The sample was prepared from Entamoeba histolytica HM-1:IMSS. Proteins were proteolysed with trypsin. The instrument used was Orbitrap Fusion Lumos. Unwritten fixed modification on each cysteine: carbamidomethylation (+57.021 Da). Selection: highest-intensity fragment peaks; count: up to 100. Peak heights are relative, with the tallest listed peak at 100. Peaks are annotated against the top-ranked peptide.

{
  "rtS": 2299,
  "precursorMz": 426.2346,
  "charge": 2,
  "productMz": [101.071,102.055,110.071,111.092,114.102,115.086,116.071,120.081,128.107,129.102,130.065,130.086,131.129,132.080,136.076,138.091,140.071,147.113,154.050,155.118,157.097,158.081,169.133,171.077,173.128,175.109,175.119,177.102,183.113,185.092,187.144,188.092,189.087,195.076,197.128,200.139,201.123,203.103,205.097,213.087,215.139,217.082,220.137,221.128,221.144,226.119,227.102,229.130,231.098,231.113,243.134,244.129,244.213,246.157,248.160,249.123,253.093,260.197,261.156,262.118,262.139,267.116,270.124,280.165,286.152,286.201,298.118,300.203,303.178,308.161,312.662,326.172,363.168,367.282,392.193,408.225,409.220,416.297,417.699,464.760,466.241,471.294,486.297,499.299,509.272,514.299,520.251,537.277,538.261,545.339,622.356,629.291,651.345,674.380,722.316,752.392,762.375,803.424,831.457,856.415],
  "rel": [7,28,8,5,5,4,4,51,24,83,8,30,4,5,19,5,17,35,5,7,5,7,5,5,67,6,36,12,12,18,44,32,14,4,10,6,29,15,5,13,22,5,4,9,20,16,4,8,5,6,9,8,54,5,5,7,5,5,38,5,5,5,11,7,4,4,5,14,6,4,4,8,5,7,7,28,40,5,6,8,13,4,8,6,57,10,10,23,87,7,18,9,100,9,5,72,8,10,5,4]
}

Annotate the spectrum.
102.055: imm E | 136.076: imm Y | 173.128: a2 | 175.119: y1 | 183.113: b2-H2O | 201.123: b2 | 229.130: y2-NH3 | 246.157: y2 | 326.172: y5(2+) | 392.193: y3-NH3 | 409.220: y3 | 520.251: y4-H2O | 538.261: y4 | 651.345: y5 | 752.392: y6

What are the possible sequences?
1. VTIEYAR	secure